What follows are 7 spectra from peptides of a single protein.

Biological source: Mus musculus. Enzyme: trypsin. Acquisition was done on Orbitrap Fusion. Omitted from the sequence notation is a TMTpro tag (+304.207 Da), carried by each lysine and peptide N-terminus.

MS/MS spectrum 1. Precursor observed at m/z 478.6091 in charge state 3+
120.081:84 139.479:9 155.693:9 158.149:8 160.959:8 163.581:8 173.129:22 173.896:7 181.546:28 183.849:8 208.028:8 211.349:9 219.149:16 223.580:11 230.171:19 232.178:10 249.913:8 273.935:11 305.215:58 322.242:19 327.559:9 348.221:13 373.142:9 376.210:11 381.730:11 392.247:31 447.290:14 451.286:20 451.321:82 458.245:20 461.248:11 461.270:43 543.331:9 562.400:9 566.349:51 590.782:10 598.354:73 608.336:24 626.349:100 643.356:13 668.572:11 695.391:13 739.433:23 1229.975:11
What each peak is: 451.321: y1 +K; 566.349: y2 +D; 695.391: y3 +E; 392.247: b1 +S; 626.349: b3 +SF; 739.433: b4 +L; 461.270: b2-18; 608.336: b3-18; 451.286: a2; 598.354: a3; 120.081: imm(F); 305.215: cleaved tag
Best match: SSFLEDK 95%

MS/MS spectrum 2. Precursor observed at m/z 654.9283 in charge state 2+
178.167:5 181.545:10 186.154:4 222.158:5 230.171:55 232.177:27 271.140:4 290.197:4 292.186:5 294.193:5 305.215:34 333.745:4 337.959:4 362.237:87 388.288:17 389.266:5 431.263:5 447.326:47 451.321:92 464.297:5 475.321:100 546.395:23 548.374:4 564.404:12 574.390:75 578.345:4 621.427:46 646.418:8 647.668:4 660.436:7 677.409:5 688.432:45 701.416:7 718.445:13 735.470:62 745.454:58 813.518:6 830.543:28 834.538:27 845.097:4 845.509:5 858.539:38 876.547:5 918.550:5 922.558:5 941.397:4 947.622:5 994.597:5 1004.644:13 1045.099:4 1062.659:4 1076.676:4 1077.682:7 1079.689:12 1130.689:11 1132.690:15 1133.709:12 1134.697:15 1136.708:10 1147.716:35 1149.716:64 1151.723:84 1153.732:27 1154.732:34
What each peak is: 451.321: y1 +K; 564.404: y2 +L; 621.427: y3 +G; 735.470: y4 +N; 834.538: y5 +V; 947.622: y6 +L; 362.237: b1 +G; 475.321: b2 +L; 574.390: b3 +V; 688.432: b4 +N; 745.454: b5 +G; 858.539: b6 +L; 718.445: y4-17; 447.326: a2; 546.395: a3; 660.436: a4; 830.543: a6; 646.418: parent-17^2; 271.140: VNG internal; 305.215: cleaved tag
Best match: GLVNGLK 99%

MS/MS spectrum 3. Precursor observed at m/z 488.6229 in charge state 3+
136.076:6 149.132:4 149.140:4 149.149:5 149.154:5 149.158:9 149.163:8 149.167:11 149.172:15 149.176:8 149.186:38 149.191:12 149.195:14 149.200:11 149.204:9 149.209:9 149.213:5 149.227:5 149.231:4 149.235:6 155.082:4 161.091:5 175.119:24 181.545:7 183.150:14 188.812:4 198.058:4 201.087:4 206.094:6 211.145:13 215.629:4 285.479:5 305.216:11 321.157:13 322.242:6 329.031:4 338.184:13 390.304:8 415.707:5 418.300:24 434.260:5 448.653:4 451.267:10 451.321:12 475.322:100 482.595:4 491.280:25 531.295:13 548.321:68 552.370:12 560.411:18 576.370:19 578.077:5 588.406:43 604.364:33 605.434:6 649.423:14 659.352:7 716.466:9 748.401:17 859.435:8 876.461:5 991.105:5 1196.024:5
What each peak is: 175.119: y1 +R; 338.184: y2 +Y; 451.267: y3 +L; 548.321: y4 +P; 748.401: y6 +AE; 876.461: y7 +Q; 418.300: b1 +L; 475.322: b2 +G; 588.406: b3 +I; 716.466: b4 +Q; 321.157: y2-17; 531.295: y4-17; 659.352: y5-18; 859.435: y7-17; 390.304: a1; 560.411: a3; 183.150: PL-28 internal; 201.087: AE internal; 211.145: PL internal; 136.076: imm(Y); 305.216: cleaved tag
Best match: LGIQAEPLYR 99%

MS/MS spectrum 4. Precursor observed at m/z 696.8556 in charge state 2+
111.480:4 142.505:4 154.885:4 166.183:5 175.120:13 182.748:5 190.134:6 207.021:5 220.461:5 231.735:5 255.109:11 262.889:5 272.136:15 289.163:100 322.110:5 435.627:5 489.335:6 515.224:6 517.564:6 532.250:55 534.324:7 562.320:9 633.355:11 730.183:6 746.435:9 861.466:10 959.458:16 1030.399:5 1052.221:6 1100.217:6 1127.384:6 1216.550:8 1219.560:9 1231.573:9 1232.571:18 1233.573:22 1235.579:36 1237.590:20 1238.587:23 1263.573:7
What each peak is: 175.120: y1 +R; 289.163: y2 +N; 532.250: y4 +QD; 959.458: y9; 562.320: b3 +EGA; 633.355: b4 +A; 746.435: b5 +L; 861.466: b6 +D; 272.136: y2-17; 515.224: y4-17; 534.324: a3
Best match: EGAALDQDNR 99%

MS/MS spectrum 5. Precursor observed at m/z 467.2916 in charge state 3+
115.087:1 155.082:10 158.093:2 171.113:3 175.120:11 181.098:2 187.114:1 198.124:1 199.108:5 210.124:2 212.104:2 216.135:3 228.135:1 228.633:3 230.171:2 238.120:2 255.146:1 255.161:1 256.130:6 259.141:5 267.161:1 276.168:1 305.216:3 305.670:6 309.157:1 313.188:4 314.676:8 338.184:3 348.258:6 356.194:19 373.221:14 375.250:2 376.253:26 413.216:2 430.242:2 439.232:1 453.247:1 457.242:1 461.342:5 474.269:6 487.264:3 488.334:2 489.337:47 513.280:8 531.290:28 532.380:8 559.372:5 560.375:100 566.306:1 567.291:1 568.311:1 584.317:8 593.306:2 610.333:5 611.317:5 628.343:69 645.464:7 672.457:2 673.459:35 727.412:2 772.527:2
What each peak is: 175.120: y1 +R; 276.168: y2 +T; 373.221: y3 +P; 187.114: y3^2; 474.269: y4 +T; 531.290: y5 +G; 628.343: y6 +P; 314.676: y6^2; 727.412: y7 +V; 376.253: b1 +A; 489.337: b2 +L; 560.375: b3 +A; 673.459: b4 +L; 772.527: b5 +V; 158.093: y1-17; 259.141: y2-17; 356.194: y3-17; 457.242: y4-17; 228.633: y4-18^2; 513.280: y5-18; 610.333: y6-18; 611.317: y6-17; 305.670: y6-18^2; 348.258: a1; 461.342: a2; 532.380: a3; 645.464: a4; 155.082: PG internal; 171.113: TP-28 internal; 181.098: TP-18 internal; 199.108: TP internal; 238.120: PGT-18 internal; 256.130: PGT internal; 305.216: cleaved tag
Best match: ALALVPGTPTR 99%

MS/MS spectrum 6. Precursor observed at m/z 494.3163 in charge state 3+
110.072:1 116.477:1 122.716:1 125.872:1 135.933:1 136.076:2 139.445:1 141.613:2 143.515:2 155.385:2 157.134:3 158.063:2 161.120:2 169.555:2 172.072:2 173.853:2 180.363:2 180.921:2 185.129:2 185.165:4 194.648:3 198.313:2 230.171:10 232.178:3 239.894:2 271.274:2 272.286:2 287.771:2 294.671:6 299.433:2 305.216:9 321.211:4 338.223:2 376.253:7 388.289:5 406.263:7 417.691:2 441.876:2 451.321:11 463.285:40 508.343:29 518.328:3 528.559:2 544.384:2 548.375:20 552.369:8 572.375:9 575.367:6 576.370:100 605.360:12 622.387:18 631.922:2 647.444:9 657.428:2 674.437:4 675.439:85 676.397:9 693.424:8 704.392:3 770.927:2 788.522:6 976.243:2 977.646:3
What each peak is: 451.321: y1 +K; 508.343: y2 +G; 622.387: y3 +N; 693.424: y4 +A; 406.263: b1 +T; 463.285: b2 +G; 576.370: b3 +I; 675.439: b4 +V; 788.522: b5 +L; 605.360: y3-17; 676.397: y4-17; 657.428: b4-18; 548.375: a3; 647.444: a4; 157.134: LA-28 internal; 172.072: NG internal; 185.129: LA internal; 305.216: cleaved tag
Best match: TGIVLANGK 99%

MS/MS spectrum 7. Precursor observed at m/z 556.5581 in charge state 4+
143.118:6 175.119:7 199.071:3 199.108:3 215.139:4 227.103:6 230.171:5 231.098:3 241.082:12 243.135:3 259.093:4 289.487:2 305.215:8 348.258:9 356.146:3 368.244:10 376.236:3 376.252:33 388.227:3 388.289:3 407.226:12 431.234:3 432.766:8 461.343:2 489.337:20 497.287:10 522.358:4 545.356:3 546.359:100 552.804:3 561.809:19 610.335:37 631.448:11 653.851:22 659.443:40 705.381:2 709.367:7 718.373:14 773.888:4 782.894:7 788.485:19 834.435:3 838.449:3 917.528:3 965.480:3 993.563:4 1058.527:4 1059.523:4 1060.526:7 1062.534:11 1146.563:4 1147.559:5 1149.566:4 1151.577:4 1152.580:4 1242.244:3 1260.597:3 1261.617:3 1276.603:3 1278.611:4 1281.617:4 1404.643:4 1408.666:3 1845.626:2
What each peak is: 175.119: y1 +R; 368.244: y4^2 +GKA; 432.766: y5^2 +E; 993.563: y6 +E; 497.287: y6^2; 561.809: y7^2 +E; 610.335: y8^2 +P; 407.226: y8^3; 653.851: y9^2 +S; 718.373: y10^2 +E; 782.894: y11^2 +E; 376.252: b1 +A; 489.337: b2 +L; 546.359: b3 +G; 659.443: b4 +L; 788.485: b5 +E; 917.528: b6 +E; 552.804: y7-18^2; 709.367: y10-18^2; 773.888: y11-18^2; 348.258: a1; 461.343: a2; 631.448: a4; 199.108: PE-28 internal; 215.139: LE-28 internal; 227.103: PE internal; 231.098: EE-28 internal; 241.082: EE-18 internal; 243.135: LE internal; 259.093: EE internal; 356.146: PEE internal; 305.215: cleaved tag
Best match: ALGLEESPEEEGKAR 99%

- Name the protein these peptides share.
  Microtubule-associated protein 1A (Map1a, Q9QYR6).